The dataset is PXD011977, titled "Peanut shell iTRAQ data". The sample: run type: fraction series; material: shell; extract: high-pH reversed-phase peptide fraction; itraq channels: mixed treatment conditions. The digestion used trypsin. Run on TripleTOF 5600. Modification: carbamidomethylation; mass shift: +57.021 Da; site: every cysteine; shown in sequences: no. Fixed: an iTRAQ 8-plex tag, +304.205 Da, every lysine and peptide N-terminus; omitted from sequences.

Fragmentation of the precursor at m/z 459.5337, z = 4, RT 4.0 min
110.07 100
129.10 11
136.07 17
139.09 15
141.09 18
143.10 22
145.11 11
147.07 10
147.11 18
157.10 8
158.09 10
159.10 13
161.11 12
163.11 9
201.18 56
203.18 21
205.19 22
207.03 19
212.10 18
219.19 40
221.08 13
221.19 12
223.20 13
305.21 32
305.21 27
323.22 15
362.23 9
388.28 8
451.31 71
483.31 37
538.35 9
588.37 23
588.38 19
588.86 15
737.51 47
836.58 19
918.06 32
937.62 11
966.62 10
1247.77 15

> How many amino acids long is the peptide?
Peptide length = 8 residues.

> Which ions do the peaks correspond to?
110.07 (imm H), 451.31 (y1), 737.51 (b1), 483.31 (b3++), 918.06 (prec++), 305.21 (cleaved tag), 836.58 (b2), 588.38 (y2), 1247.77 (b6), 588.86 (b5++), 937.62 (a3)

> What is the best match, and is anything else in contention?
{"KVEPNAHK": "probable, 90%"}